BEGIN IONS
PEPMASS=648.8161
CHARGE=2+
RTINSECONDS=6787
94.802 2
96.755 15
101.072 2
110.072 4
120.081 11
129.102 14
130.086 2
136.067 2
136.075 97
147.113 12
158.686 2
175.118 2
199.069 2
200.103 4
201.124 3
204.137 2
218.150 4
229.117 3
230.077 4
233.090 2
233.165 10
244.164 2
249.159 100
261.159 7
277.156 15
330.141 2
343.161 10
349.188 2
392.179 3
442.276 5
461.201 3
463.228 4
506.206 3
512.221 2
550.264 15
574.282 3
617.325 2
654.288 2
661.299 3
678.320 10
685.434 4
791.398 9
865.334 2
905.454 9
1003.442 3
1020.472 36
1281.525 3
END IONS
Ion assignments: {"147.113": "y1", "218.150": "y2", "349.188": "y3", "463.228": "y4", "550.264": "y5", "678.320": "y6", "791.398": "y7", "905.454": "y8", "1020.472": "y9", "277.156": "b2", "392.179": "b3", "129.102": "y1-H2O", "130.086": "y1-NH3", "201.124": "y2-NH3", "661.299": "y6-NH3", "1003.442": "y9-NH3", "249.159": "a2", "229.117": "internal ID", "230.077": "internal DN", "330.141": "internal QSN", "343.161": "internal IDN", "101.072": "imm. Q", "136.075": "imm. Y"}
Proposed peptide: YIDNLQSNMAK, confident
PTMs: none | Molecular formula: C55H89N15O19S | Theoretical neutral mass: 1295.6180 Da | Bonds covered: 9 of 10 | Precursor neutral mass: 1295.618 Da

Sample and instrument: The sample derives from Trichoplax sp. H2. Proteolysis was carried out with trypsin. Instrument: Q Exactive (fragmentation by HCD).